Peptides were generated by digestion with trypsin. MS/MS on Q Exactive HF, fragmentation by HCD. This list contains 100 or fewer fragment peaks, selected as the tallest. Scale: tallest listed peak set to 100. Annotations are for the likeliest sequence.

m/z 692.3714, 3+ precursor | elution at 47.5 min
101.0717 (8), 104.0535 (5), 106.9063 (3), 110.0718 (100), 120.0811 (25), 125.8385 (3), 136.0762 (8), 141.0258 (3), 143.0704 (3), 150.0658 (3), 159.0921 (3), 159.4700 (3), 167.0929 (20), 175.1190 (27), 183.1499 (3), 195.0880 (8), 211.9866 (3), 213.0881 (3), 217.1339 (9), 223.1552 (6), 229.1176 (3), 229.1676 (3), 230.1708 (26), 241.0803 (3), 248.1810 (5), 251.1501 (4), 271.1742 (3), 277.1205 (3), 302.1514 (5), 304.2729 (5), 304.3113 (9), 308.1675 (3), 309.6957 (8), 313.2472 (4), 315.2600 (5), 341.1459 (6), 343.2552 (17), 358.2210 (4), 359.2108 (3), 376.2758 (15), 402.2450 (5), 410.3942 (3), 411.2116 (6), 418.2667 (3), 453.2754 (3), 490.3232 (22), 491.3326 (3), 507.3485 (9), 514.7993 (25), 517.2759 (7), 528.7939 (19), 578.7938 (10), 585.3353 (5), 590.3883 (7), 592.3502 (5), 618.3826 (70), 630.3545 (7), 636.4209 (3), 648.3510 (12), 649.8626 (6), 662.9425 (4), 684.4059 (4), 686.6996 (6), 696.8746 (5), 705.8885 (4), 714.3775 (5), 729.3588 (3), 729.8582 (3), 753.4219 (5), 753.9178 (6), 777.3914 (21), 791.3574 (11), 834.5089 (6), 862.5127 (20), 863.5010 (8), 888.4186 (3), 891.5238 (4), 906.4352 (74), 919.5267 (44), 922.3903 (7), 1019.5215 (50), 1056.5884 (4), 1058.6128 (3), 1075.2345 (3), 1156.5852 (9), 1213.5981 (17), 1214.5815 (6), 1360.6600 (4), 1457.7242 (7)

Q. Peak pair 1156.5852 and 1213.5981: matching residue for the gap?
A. The gap is 57.0129, which matches glycine (G), residue mass 57.0215.

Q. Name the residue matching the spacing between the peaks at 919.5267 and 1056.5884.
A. With a residue mass of 137.0589, histidine (H) matches the gap of 137.0617.

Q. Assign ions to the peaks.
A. y1 at 175.1190 | y5 at 648.3510 | y6 at 777.3914 | y7 at 906.4352 | y8 at 1019.5215 | y9 at 1156.5852 | y9^2 at 578.7938 | y10 at 1213.5981 | y11 at 1360.6600 | y12 at 1457.7242 | y12^2 at 729.3588 | b1 at 343.2552 | b2 at 490.3232 | b3 at 618.3826 | b5 at 862.5127 | b6 at 919.5267 | b7 at 1056.5884 | b7^2 at 528.7939 | b8^2 at 585.3353 | b9^2 at 649.8626 | b10^2 at 714.3775 | y2-NH3 at 271.1742 | y7-H2O at 888.4186 | a1 at 315.2600 | a3 at 590.3883 | a5 at 834.5089 | precursor-NH3^3 at 686.6996 | int GH-CO at 167.0929 | int GH at 195.0880 | int HI-CO at 223.1552 | int HI at 251.1501 | int PFG at 302.1514 | imm(Q) at 101.0717 | imm(H) at 110.0718 | imm(F) at 120.0811 | cleaved tag at 230.1708 | y12^2 13C at 729.8582

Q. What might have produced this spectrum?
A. [TMT6plex]-LFQPFGHIEEC[Carbamidomethyl]TVLR (99%)

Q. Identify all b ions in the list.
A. b1, b2, b3, b5, b6, b7, b8, b9 and b10.

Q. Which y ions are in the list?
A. y1, y5, y6, y7, y8, y9, y10, y11 and y12.